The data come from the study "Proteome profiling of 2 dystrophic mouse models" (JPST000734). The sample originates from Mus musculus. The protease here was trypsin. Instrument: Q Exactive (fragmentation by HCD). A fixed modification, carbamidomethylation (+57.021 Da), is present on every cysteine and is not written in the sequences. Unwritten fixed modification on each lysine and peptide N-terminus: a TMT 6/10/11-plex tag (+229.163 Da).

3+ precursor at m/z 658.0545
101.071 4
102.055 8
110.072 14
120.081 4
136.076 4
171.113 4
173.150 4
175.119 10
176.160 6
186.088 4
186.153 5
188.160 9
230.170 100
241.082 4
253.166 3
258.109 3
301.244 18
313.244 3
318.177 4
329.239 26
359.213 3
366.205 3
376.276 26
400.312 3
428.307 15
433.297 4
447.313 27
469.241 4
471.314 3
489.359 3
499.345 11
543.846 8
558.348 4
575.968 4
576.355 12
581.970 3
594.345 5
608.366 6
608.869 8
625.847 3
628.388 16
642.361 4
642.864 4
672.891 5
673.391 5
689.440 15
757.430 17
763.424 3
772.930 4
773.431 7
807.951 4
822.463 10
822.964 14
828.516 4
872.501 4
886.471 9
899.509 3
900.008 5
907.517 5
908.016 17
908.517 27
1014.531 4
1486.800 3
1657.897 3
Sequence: VVAEEEQLRLEAK (confidence 0.99)
Precursor error: +0.5 ppm; Matched intensity: 69%; Backbone bonds with an ion: 11 of 12; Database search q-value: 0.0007; Protein: Ryanodine receptor 1 (Ryr1, E9PZQ0); Position in protein: 3373-3385; Taxon: Mus musculus; Order not shown by the fragments: L8-R9
Peak annotations: 230.170 = intact tag, 447.313 = y2, 329.239 = b1, 376.276 = y1, 301.244 = a1, 757.430 = b5, 628.388 = b4, 428.307 = b2, 689.440 = y4, 822.964 = y12(2+)+i, 576.355 = y3, 499.345 = b3, 822.463 = y12(2+), 886.471 = b6, 608.869 = y8(2+)+i, 102.055 = immonium E, 543.846 = y7(2+), 773.431 = y11(2+)+i, 608.366 = y8(2+), 672.891 = y9(2+), 673.391 = y9(2+)+i, 1014.531 = b7, 642.864 = b9(2+)+i, 642.361 = b9(2+), 828.516 = y5-NH3, 772.930 = y11(2+), 101.071 = immonium Q, 558.348 = y3-H2O, 171.113 = internal-VA, 400.312 = a2, 258.109 = internal-EQ, 763.424 = b11(2+)